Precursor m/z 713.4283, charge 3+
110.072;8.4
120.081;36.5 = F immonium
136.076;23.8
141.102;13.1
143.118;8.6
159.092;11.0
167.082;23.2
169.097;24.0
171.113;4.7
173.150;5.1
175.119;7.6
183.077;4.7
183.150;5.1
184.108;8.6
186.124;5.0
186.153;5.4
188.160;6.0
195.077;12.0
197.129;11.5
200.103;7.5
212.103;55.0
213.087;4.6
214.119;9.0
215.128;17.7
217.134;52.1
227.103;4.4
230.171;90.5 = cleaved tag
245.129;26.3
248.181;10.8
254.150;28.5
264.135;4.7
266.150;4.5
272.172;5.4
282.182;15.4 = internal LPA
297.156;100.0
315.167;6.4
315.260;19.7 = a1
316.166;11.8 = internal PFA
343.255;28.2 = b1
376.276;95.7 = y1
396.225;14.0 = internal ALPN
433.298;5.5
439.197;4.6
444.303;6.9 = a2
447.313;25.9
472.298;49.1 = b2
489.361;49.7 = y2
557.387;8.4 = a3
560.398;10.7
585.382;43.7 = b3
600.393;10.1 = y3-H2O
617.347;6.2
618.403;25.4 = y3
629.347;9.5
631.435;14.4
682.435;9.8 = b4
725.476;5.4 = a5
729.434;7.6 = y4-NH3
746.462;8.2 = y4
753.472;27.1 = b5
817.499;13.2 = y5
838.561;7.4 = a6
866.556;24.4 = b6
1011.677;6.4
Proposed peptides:
- [+229.1629]-LELPALPNPFAQELK[+229.1629], probability 99%
Mods: a TMT 6/10/11-plex tag on the N-terminus and a TMT 6/10/11-plex tag on K15
Formula: C95[13C]8H166N20[15N]2O26
Calculated monoisotopic mass: 2137.2553 Da
Share of listed intensity explained: 50%
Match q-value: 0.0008
Taxon: Emiliania huxleyi
Neutral mass: 2137.263 Da
Residues whose order the peaks leave open: P7-F10

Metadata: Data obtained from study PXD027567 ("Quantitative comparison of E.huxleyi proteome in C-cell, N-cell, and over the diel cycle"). The biological material was derived from Emiliania huxleyi. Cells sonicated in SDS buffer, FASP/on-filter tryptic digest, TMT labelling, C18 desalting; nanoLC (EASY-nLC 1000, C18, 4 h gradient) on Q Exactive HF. Peptides were generated by digestion with trypsin. Instrument = Q Exactive HF; fragmentation = HCD.